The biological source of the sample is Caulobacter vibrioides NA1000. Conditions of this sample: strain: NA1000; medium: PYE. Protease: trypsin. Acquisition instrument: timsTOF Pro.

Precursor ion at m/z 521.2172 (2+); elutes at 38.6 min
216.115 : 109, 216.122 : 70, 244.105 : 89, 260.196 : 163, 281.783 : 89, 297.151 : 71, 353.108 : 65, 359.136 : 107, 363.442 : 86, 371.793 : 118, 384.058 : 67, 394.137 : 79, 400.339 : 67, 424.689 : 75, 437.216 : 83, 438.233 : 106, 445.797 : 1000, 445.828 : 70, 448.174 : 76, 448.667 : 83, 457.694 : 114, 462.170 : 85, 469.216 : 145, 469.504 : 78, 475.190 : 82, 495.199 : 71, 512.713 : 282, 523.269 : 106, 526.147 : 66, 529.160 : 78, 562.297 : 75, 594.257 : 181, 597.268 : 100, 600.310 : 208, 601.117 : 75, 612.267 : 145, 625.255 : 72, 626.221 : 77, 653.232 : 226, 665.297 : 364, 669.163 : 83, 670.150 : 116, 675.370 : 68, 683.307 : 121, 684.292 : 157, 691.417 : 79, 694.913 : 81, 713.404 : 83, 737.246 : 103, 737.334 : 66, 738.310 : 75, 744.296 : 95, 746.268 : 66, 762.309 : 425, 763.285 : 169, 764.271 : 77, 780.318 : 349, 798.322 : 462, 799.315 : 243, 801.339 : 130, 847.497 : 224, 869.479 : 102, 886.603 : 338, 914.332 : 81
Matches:
  GWDADALLK, carrying an iron(III) ion in place of three protons (+52.911 Da) at an undetermined site | 90%
Source protein: DUF1993 domain-containing protein (CCNA_03769, A0A0H3CD32) | Taxon: Caulobacter vibrioides | Measured neutral mass: 1040.420 Da
Fragment annotation:
216.115 : 109 <a2>, 216.122 : 70 <?>, 244.105 : 89 <b2>, 260.196 : 163 <y2>, 281.783 : 89 <?>, 297.151 : 71 <?>, 353.108 : 65 <?>, 359.136 : 107 <b3>, 363.442 : 86 <?>, 371.793 : 118 <?>, 384.058 : 67 <?>, 394.137 : 79 <?>, 400.339 : 67 <?>, 424.689 : 75 <?>, 437.216 : 83 <?>, 438.233 : 106 <?>, 445.797 : 1000 <?>, 445.828 : 70 <?>, 448.174 : 76 <?>, 448.667 : 83 <?>, 457.694 : 114 <?>, 462.170 : 85 <?>, 469.216 : 145 <?>, 469.504 : 78 <?>, 475.190 : 82 <?>, 495.199 : 71 <?>, 512.713 : 282 <?>, 523.269 : 106 <?>, 526.147 : 66 <?>, 529.160 : 78 <?>, 562.297 : 75 <?>, 594.257 : 181 <y5-H2O>, 597.268 : 100 <?>, 600.310 : 208 <?>, 601.117 : 75 <?>, 612.267 : 145 <y5>, 625.255 : 72 <?>, 626.221 : 77 <?>, 653.232 : 226 <?>, 665.297 : 364 <?>, 669.163 : 83 <?>, 670.150 : 116 <?>, 675.370 : 68 <?>, 683.307 : 121 <y6>, 684.292 : 157 <?>, 691.417 : 79 <?>, 694.913 : 81 <?>, 713.404 : 83 <?>, 737.246 : 103 <?>, 737.334 : 66 <?>, 738.310 : 75 <?>, 744.296 : 95 <?>, 746.268 : 66 <?>, 762.309 : 425 <?>, 763.285 : 169 <?>, 764.271 : 77 <?>, 780.318 : 349 <y7-H2O>, 798.322 : 462 <y7>, 799.315 : 243 <?>, 801.339 : 130 <?>, 847.497 : 224 <?>, 869.479 : 102 <?>, 886.603 : 338 <?>, 914.332 : 81 <?>